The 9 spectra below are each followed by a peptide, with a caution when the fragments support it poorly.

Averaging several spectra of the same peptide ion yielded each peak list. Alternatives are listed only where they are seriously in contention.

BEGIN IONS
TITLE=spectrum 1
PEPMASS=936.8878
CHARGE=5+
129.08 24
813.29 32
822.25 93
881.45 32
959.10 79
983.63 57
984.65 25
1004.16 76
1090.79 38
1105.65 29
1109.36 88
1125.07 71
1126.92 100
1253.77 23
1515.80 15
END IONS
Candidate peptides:
1. NATPITNKFTNTSGFANKTQDVLLVAQYQFDFGLRPSIAYTK, 0.60
Assignments:
mz,ion
129.08,y1-H2O+
822.25,b23+++ or y14++
959.10,b27+++
1105.65,y10+
1109.36,y19++
1126.92,b21++ or y30+++

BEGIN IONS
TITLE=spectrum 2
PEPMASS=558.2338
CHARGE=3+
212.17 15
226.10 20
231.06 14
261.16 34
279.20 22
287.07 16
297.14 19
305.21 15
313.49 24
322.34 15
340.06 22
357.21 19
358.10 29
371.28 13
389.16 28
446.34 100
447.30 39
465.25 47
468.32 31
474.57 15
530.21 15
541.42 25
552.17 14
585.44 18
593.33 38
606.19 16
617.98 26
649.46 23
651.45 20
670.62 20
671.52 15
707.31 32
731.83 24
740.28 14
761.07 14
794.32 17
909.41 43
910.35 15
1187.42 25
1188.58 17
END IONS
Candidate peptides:
1. GAAGTQYDDSNM(ox)GQNK, 0.99
Assignments:
mz,ion
261.16,y2+
297.14,y5++
340.06,b5-H2O+
358.10,b5+
371.28,y3-H2O+
389.16,y3+
446.34,y4+
447.30,y4+ iso1
468.32,b6-H2O+
585.44,y10-H2O++
593.33,y5+
649.46,b7+ or y11-H2O++
707.31,y6+
794.32,y7+
909.41,y8+
910.35,y8+ iso1
1187.42,y10+
1188.58,y10+ iso1

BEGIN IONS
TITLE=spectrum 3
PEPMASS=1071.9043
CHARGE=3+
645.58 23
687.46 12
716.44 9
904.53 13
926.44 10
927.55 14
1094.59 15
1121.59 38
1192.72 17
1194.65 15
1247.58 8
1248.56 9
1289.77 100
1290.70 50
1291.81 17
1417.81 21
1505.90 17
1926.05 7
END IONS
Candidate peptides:
1. LSLVPFHLWTPDVYQGAPAPVSTFLATASK, 0.90
Assignments:
mz,ion
645.58,y13++
904.53,y18++
927.55,b16++
1121.59,y11+
1192.72,y12+
1194.65,b10+
1289.77,y13+
1290.70,y13+ iso1
1417.81,y15+
1505.90,b13+

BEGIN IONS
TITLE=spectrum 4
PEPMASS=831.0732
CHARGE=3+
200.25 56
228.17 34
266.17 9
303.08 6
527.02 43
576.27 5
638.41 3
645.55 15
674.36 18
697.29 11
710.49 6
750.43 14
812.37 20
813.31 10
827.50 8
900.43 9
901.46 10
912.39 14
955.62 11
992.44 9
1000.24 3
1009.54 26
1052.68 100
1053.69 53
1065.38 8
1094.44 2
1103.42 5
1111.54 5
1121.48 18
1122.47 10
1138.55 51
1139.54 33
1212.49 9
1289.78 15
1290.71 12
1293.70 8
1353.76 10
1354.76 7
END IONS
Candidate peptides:
1. NIVDGNHQMEPGM(ox)PESFNVL(+6)LK, 0.90
Assignments:
mz,ion
200.25,a2+
228.17,b2+
527.02,y9++
750.43,b7+
955.62,y8+
992.44,b9-NH3+
1009.54,b9+
1052.68,y9+
1053.69,y9+ iso1
1121.48,b10-NH3+
1122.47,b10-NH3+ iso1
1138.55,b10+
1139.54,b10+ iso1
1353.76,y12+
1354.76,y12+ iso1

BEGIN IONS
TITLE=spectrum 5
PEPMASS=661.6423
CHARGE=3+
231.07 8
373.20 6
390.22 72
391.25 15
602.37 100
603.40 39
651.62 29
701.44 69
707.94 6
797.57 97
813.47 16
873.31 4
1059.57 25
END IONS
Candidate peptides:
1. M(ox)EIYENENDQVEAVKR, 0.90
Assignments:
mz,ion
373.20,b3-NH3+
390.22,b3+
391.25,b3+ iso1
602.37,y5+
603.40,y5+ iso1
651.62,y11++
701.44,y6+
797.57,y13++

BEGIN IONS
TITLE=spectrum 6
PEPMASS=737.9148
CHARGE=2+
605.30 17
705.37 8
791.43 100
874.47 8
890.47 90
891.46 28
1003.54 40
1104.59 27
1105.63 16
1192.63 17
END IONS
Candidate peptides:
1. IGLSTLVSVNTTNR, 0.90
Assignments:
mz,ion
605.30,y5+
791.43,y7+
890.47,y8+
891.46,y8+ iso1
1003.54,y9+
1104.59,y10+
1105.63,y10+ iso1

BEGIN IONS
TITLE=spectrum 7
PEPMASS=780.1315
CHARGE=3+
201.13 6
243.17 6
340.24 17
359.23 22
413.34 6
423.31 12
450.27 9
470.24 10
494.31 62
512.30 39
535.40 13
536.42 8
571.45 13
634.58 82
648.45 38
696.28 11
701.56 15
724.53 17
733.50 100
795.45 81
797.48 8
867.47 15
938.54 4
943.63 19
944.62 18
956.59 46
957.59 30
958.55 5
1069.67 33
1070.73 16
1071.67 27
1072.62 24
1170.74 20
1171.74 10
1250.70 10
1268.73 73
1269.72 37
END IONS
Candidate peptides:
1. KSEVL(+6)AVPLQPTLQQEVILAR, 0.90
Assignments:
mz,ion
359.23,y3+
535.40,a5+ or y9++
571.45,y5+
634.58,y11++
733.50,b7+
938.54,y8-H2O+
943.63,b9+
956.59,y8+
957.59,y8+ iso1
1069.67,y9+
1070.73,y9+ iso1
1071.67,b10+
1170.74,y10+
1171.74,y10+ iso1
1250.70,y11-NH3+

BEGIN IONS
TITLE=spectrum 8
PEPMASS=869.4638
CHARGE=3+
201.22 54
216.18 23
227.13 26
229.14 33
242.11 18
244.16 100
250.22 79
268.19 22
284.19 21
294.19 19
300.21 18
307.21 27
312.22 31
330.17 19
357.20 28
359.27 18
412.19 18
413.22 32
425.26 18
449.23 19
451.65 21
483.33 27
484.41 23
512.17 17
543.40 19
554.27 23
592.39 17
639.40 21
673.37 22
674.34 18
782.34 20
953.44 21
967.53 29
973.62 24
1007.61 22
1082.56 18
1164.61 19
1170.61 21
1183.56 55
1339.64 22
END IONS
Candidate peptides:
1. ATLKPEGQAALDQL(+6)YSQLSNLDPK, 0.90
Assignments:
mz,ion
227.13,y2-NH3+
244.16,y2+
268.19,b3-H2O+
359.27,y3+
413.22,b8++
483.33,a5+
673.37,y6+
967.53,b10+ or b18++
1164.61,y10+

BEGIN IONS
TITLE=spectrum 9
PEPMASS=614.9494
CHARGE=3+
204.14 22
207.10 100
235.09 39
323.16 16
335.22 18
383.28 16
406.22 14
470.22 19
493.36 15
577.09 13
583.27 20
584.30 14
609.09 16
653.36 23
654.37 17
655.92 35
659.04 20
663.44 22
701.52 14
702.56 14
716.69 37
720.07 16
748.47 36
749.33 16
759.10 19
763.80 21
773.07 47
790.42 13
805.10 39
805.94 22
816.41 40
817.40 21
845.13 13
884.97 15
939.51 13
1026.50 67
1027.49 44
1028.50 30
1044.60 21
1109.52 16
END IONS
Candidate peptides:
1. AYIGQHM(ox)PLYC(cam)SAMGK, 0.99
Assignments:
mz,ion
204.14,y2+
207.10,a2+
235.09,b2+
335.22,y3+
406.22,y4+
493.36,y5+
609.09,p-H2O+++
653.36,y6+ or b6-NH3+
655.92,y11++
720.07,y12++
748.47,y13++
805.10,y14++
816.41,y7+
1026.50,y9+

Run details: The sample material stems from Escherichia coli. Fragmented using HCD. The fragment scans are low resolution (about ±0.5 m/z).